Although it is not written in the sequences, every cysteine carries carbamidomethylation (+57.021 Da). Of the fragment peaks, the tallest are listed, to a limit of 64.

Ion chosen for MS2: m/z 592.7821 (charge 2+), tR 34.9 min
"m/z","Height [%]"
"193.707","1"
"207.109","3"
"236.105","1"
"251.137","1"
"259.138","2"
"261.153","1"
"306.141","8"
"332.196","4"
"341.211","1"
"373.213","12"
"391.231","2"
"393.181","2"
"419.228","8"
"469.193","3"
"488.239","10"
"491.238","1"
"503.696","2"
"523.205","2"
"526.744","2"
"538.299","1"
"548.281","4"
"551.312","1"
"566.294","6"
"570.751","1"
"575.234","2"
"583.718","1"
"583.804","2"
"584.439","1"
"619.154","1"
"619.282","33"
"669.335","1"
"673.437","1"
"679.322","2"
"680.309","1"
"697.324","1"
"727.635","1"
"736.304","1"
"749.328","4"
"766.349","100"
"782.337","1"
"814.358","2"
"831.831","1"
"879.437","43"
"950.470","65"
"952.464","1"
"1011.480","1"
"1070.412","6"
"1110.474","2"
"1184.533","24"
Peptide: SFALFMDPTR (99%)
PTMs: none
Formula: C54H81N13O15S
Monoisotopic mass: 1183.5696 Da
Mass error: -16.8 ppm
Explained intensity: 81%
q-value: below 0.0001
From protein: RuvB-like helicase (PDIGIT_LOCUS6765, A0A9W4UEV0)
Measured neutral mass: 1183.550 Da
Assignments: 207.109 (a2), 259.138 (y2-NH3), 306.141 (b3), 332.196 (int(FAL)), 373.213 (y3), 391.231 (a4), 419.228 (b4), 488.239 (y4), 538.299 (a5), 548.281 (b5-H2O), 566.294 (b5), 619.282 (y5), 669.335 (a6), 679.322 (b6-H2O), 697.324 (b6), 749.328 (y6-NH3), 766.349 (y6), 879.437 (y7), 950.470 (y8)

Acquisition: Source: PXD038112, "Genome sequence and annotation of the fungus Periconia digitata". Organism of origin: Periconia digitata. Conditions of this sample: strain: Y3 (CNCM I-4278); material: mycelium. Proteolytic enzyme: trypsin. The measurements were made on timsTOF Pro.